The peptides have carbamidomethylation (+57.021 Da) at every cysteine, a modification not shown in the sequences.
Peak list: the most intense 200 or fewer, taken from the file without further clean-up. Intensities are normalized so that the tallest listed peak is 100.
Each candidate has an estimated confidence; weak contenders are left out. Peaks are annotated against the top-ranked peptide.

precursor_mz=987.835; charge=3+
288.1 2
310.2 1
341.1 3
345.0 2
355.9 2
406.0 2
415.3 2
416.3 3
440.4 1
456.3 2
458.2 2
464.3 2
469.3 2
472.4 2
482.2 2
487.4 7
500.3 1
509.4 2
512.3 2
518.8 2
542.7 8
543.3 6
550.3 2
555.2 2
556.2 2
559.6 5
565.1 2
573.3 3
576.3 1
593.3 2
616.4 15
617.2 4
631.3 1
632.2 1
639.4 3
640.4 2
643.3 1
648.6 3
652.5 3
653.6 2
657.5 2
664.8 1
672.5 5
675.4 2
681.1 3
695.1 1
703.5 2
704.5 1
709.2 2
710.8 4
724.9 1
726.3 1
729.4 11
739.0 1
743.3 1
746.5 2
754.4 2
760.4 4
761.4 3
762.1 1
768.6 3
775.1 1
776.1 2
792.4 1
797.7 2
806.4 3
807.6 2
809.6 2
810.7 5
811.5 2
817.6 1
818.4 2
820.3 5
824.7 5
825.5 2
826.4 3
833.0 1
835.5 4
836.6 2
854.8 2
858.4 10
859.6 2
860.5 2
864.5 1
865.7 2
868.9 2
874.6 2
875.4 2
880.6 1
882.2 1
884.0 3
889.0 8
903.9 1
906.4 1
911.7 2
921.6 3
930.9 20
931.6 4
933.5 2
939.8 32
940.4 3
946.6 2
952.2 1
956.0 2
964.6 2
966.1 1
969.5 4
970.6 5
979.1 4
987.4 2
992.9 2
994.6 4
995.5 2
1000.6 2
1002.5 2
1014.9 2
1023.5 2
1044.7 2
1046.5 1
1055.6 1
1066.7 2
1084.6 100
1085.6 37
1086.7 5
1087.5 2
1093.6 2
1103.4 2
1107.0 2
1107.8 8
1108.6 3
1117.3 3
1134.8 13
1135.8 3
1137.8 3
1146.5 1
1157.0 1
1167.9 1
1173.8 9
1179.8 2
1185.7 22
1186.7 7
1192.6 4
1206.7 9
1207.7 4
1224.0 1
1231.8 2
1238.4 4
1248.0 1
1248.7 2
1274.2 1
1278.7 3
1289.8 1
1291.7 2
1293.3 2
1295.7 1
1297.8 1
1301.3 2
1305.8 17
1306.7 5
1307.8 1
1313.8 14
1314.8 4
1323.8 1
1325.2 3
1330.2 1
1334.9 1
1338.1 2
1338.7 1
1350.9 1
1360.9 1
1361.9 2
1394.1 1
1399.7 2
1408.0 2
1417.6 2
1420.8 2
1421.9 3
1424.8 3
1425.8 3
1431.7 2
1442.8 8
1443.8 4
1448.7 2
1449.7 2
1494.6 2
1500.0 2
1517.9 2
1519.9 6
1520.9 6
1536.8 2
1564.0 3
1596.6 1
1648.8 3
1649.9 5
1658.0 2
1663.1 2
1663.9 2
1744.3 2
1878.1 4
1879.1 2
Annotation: 416.3 y3; 472.4 a5; 487.4 y4; 616.4 y5; 617.2 y5 iso1; 729.4 y6; 858.4 y7; 889.0 b16++; 939.8 b17++; 969.5 y8-H2O; 970.6 y8-NH3; 994.6 b9; 995.5 b9 iso1; 1066.7 y9-H2O; 1084.6 y9; 1085.6 y9 iso1; 1107.8 b10 or b20-H2O++; 1173.8 b21++; 1185.7 y10; 1186.7 y10 iso1; 1206.7 b11; 1207.7 b11 iso1; 1231.8 y21++; 1238.4 b22++; 1305.8 b12; 1306.7 b12 iso1; 1313.8 y11; 1314.8 y11 iso1; 1420.8 b13; 1425.8 y12-NH3; 1442.8 y12; 1443.8 y12 iso1; 1519.9 b14; 1520.9 b14 iso1; 1648.8 b15; 1878.1 b17; 1879.1 b17 iso1
What it could be:
1) IGITDMPHEIVVDVEQTPEEIEAQLR | firm
Formula: C128H209N33O45S
Intensity explained: 51%
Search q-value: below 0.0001
Observed mass: 2960.483 Da
Order not fixed by the main ion series: I1-D5, M6-E9, I10-V11, P18-E19, Q24-R26

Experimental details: Organism: Cutibacterium granulosum DSM 20700. The proteins were cleaved with trypsin. For these measurements the instrument was Orbitrap Fusion Lumos and fragmentation was done by CID. Low-resolution MS/MS; allow 0.5 m/z on fragment masses.